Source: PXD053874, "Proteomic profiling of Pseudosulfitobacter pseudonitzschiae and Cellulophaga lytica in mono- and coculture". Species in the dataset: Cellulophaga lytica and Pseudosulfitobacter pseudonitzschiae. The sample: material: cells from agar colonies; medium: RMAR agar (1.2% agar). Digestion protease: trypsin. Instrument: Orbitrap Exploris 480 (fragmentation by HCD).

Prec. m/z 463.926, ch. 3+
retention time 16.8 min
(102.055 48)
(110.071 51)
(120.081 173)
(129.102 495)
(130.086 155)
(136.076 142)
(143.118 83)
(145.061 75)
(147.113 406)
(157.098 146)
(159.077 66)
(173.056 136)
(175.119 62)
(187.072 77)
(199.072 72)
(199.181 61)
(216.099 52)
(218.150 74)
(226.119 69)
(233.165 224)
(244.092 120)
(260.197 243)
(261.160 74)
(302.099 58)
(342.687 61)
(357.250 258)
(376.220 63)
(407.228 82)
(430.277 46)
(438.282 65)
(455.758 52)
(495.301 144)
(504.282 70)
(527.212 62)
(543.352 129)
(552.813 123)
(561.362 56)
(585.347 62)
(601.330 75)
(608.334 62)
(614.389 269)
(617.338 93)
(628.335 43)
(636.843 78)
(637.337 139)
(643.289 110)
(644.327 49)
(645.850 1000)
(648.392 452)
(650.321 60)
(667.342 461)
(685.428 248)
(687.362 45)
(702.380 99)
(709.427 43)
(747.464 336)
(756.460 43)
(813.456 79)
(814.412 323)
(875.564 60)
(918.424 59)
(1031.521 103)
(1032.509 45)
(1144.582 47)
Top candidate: VGEDNKVSTSIIK
Est. probability: 99%
Other candidates: none found
PTMs: none
Formula: C59H104N16O22
Theoretical neutral mass: 1388.7511 Da
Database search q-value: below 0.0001
Protein: Efflux transporter, RND family, MFP subunit (Celly_2349, F0RGW4)
Residues: 309-321
Protein's organism: Cellulophaga lytica
Precursor neutral mass: 1388.756 Da
Stretches of unproven order: T9-I11
Ions assigned:
y12++ 645.850
a2 129.102
y6 648.392
y1 147.113
y7 747.464
y2 260.197
y1-NH3 130.086
b2 157.098
y9++ 495.301
y12-NH3++ 637.337
y5-H2O 543.352
y10++ 552.813
y11++ 617.338
y12-H2O++ 636.843
internal GE 187.072
internal GE-CO 159.077
y8++ 438.282
y11-H2O++ 608.334
y8 875.564
internal GED 302.099
y5 561.362
immonium E 102.055